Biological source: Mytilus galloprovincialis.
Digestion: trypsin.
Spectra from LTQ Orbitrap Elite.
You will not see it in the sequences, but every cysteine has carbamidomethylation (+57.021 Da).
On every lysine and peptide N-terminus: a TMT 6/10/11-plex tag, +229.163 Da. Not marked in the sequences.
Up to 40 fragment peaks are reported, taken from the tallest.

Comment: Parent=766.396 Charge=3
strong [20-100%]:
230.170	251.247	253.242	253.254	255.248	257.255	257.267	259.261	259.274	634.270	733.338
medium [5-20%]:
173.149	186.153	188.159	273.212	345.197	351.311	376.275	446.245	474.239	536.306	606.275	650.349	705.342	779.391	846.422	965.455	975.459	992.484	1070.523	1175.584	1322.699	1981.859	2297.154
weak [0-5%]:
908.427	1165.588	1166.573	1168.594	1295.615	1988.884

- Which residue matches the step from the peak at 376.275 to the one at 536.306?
  Delta = 160.031; match: cysteine (C) with carbamidomethylation (residue mass 160.031).

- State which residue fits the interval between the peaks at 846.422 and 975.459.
  The step is 129.037; glutamate (E) has residue mass 129.043 and matches it.

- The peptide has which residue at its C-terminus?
  It is lysine (K).

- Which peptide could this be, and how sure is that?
  DECVIEKGEENCK [confident]

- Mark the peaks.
  cleaved tag 230.170, b3 634.270, b4 733.338, y6 965.455, b5 846.422, a4 705.342, b1 345.197, b6 975.459, b2 474.239, a3 606.275, y3 650.349, a2 446.245, y4 779.391, y1 376.275, y2 536.306, y5 908.427